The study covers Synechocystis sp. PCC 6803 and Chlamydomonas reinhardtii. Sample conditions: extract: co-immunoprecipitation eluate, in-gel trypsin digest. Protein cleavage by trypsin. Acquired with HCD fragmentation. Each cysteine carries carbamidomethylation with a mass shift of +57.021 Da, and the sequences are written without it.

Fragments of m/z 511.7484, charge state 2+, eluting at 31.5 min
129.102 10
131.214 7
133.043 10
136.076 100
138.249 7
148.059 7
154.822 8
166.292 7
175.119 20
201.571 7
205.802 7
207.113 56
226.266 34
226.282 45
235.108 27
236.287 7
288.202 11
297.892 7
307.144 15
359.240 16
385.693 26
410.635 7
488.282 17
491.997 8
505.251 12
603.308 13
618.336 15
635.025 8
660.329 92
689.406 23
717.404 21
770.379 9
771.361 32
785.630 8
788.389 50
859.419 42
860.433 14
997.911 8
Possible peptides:
  YAQGDEALR - 99%
Explained intensity: 63%
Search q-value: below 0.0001
Observed mass: 1021.482 Da
Annotated peaks: imm Y = 136.076, y6 = 660.329, a2 = 207.113, y7 = 788.389, y8 = 859.419, y7-NH3 = 771.361, b2 = 235.108, y7-H2O++ = 385.693, y1 = 175.119, y4 = 488.282, y3 = 359.240, y5 = 603.308, y2 = 288.202, y7-H2O = 770.379